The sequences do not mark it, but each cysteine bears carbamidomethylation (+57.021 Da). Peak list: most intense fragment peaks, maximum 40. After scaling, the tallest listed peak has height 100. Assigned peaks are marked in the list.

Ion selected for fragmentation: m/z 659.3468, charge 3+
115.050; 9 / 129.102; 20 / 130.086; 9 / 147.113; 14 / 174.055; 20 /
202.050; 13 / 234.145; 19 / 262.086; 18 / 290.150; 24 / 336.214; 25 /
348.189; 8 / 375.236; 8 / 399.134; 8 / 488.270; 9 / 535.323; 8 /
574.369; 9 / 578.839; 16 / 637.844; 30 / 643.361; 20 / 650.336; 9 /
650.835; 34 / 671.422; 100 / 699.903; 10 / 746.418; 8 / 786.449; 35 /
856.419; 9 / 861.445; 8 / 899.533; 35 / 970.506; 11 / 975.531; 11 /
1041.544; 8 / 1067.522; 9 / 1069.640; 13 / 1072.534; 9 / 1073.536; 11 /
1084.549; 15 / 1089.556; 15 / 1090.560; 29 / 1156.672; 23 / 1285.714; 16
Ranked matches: none found

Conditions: Source organism: Borreliella burgdorferi. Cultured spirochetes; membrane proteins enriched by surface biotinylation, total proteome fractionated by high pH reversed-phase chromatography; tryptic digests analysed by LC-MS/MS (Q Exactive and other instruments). Experimental condition: run type: fraction series; strain: B31-5A4; extract: total proteome, high pH reversed-phase fractionation; fraction: fraction 10.